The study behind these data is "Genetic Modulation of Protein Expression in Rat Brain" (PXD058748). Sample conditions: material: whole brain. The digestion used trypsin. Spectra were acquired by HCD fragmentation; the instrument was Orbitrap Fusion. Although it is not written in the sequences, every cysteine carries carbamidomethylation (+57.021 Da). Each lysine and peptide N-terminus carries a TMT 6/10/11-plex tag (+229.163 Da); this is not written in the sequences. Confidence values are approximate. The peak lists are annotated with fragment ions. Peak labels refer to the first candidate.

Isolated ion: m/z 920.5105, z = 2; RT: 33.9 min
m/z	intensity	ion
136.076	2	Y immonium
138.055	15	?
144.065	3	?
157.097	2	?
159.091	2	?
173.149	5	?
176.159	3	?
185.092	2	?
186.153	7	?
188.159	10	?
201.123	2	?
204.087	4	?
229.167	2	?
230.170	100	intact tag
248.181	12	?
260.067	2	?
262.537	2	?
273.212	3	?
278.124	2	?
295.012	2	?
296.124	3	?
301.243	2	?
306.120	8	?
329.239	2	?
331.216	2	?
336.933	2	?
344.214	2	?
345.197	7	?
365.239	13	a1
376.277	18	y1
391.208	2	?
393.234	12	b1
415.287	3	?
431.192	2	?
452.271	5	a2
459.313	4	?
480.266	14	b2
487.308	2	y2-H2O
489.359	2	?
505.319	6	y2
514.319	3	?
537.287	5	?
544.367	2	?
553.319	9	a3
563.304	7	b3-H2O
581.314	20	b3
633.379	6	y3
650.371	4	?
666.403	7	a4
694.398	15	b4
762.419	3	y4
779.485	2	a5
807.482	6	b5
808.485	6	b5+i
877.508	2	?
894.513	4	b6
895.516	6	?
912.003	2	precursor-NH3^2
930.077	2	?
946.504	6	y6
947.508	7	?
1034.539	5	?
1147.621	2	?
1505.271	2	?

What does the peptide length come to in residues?
12 residues.

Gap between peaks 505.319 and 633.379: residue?
The gap amounts to 128.060; the matching residue is glutamine (Q) at residue mass 128.059.

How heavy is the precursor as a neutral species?
1839.006 Da, found by subtracting 1.00728 from the m/z and multiplying the difference by 2.

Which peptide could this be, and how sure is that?
YSTLLSPSEQEK
Posterior probability: 99%

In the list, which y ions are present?
y1, y2, y3, y4 and y6.

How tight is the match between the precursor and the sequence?
A theoretical m/z of 920.5088 puts the error at +1.8 ppm.

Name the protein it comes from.
Arf-GAP with coiled-coil, ANK repeat and PH domain-containing protein 2 (Acap2, Q5FVC7), residues 516 to 527 (other genes whose proteins hold it: 1).